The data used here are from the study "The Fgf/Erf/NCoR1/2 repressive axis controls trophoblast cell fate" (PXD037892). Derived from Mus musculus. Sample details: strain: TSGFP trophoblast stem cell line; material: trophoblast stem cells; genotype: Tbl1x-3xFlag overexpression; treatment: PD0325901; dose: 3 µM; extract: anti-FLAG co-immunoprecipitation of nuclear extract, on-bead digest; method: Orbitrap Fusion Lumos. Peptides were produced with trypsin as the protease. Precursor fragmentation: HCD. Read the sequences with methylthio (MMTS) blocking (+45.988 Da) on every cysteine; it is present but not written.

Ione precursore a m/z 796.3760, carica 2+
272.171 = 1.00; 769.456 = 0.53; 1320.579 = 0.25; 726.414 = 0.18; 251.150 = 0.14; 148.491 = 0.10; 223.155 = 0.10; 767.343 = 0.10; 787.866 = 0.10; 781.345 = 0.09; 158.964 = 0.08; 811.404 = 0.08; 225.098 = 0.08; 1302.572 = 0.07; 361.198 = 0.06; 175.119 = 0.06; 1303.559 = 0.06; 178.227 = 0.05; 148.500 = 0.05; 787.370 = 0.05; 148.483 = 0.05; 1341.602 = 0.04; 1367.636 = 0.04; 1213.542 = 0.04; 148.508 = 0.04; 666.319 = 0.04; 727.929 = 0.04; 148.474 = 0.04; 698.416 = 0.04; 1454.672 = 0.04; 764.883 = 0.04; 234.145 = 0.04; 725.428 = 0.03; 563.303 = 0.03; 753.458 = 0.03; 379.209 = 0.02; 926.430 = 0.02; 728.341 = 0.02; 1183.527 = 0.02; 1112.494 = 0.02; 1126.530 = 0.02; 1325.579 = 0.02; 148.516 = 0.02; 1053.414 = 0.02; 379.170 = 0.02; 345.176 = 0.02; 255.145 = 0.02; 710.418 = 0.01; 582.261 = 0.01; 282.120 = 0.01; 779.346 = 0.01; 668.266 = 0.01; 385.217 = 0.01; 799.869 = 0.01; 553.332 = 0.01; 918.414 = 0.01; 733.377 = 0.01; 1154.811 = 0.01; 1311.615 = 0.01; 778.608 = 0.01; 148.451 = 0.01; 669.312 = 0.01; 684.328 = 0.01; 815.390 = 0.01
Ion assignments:
y1 +R 175.119
y2 +P 272.171
y7 811.404
y8 +N(+0.98) 926.430
y10 +GE 1112.494
y11 +T 1213.542
y12 +Q 1341.602
y13 +L 1454.672
b2 +HL 251.150
b3 +Q 379.209
b6 +TGE 666.319
b7 +N(+0.98) 781.345
b12 1320.579
y2-NH3 255.145
b3-H2O 361.198
b12-H2O 1302.572
b12-NH3 1303.559
a2 223.155
parent-H2O++ 787.370
parent-NH3++ 787.866
Candidate sequences:
#1 HLQTGEN(+0.98)HTSVDPR (confidence 99%)
Chemical formula: C65H102N22O25 | Monoisotopic mass: 1590.7386 Da | Precursor error: -0.8 ppm | Backbone bonds with an ion: 8 of 13 | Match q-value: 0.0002 | Source protein: Pre-mRNA-processing factor 6 (Prpf6, Q91YR7) | Position in protein: 190-203 | Organism: Mus musculus